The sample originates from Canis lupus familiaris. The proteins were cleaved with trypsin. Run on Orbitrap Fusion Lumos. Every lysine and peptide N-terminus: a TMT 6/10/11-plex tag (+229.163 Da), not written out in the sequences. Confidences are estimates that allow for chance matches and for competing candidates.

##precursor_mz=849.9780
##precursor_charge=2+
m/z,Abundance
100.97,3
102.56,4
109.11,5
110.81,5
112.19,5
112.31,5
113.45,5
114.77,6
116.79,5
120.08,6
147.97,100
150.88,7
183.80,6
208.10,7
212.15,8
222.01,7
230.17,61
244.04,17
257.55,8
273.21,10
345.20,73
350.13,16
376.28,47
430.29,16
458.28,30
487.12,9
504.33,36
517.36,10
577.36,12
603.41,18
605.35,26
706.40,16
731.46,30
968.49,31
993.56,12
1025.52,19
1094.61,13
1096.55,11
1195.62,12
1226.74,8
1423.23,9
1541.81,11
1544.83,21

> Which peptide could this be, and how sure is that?
DIFTFDGAVQK
Reliability: confident
Next best: none close

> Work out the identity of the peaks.
120.08: imm. F
230.17: cleaved tag
345.20: b(1)
376.28: y(1)
430.29: a(2)
458.28: b(2)
504.33: y(2)
577.36: a(3)
603.41: y(3)
605.35: b(3)
706.40: b(4)
731.46: y(5)
968.49: b(6)
993.56: y(7)
1025.52: b(7)
1094.61: y(8)
1096.55: b(8)
1195.62: b(9)

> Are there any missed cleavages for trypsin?
None were missed.